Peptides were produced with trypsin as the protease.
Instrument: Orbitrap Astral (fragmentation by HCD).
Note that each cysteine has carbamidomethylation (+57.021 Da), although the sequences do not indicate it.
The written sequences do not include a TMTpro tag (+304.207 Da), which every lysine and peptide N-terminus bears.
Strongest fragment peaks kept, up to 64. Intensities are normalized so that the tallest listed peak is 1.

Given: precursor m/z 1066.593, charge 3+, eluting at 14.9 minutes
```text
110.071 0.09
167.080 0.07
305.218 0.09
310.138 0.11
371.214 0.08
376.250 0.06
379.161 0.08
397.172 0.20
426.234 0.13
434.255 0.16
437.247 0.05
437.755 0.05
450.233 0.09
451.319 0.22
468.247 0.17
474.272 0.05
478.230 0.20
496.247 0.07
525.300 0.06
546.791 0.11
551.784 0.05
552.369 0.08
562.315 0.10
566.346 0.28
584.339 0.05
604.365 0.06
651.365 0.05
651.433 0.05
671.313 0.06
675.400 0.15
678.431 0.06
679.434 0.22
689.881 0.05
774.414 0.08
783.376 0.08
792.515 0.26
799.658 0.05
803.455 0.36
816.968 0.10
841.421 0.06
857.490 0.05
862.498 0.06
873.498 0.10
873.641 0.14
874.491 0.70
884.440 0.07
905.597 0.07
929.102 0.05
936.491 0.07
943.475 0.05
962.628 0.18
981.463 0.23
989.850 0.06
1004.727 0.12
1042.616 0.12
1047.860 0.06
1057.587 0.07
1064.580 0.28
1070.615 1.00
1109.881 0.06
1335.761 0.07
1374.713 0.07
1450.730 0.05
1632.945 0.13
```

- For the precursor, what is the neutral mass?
  3196.757 Da = 3 × (m/z − 1.00728).

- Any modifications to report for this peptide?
  No modifications to list.

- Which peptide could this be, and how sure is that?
  EQLQAPVPPDSVPSLQNMGLLLDK [0.99]

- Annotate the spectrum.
  1070.62 (b7); 874.49 (b5); 803.46 (b4); 1064.58 (y17^2+); 566.35 (y2); 792.52 (y4); 451.32 (y1); 679.43 (y3); 397.17 (internal-PPDS); 962.63 (y6); 434.26 (b1); 675.40 (b3); 426.23 (internal-PSLQ); 1042.62 (a7); 310.14 (internal-PPD); 816.97 (y12^2+); 562.32 (b2); 905.60 (y5); 1335.76 (y9); 671.31 (internal-PSLQNM); 857.49 (y13-18^2+)

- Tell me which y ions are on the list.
  y1, y2, y3, y4, y5, y6, y9, y12 and y17.